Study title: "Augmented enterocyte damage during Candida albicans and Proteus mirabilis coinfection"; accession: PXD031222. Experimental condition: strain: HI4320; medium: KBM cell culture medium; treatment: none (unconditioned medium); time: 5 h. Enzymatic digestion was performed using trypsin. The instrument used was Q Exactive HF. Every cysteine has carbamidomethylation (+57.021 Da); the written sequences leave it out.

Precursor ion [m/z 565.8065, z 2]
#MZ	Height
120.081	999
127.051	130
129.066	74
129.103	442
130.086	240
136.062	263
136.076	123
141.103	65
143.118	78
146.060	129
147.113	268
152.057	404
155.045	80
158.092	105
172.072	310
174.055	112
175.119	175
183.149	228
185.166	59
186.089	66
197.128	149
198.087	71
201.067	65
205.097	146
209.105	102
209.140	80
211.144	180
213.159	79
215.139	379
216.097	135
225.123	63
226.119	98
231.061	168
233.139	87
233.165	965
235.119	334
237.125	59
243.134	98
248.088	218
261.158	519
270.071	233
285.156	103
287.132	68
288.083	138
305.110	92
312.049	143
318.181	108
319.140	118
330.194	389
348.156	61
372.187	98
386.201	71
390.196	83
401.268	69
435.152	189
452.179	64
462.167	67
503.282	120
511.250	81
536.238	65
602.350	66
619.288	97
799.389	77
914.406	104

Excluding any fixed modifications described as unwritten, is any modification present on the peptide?
None to report.

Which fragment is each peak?
m/z 129.103: y1-H2O
m/z 130.086: y1-NH3
m/z 147.113: y1
m/z 215.139: a2
m/z 225.123: b2-H2O
m/z 243.134: b2
m/z 261.158: y2
m/z 372.187: y3-H2O
m/z 390.196: y3
m/z 503.282: y4
m/z 511.250: b5-H2O
m/z 602.350: y5

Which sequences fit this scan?
1. ELTNAVIENK, 0.99

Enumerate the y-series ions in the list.
y1, y2, y3, y4 and y5.

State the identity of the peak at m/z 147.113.
That's y1 at m/z 147.113, in other words the last residue (K), charge 1+.

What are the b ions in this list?
b2.

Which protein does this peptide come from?
Peptidoglycan D,D-transpeptidase FtsI (ftsI, B4F117, Proteus mirabilis), residues 256 to 265.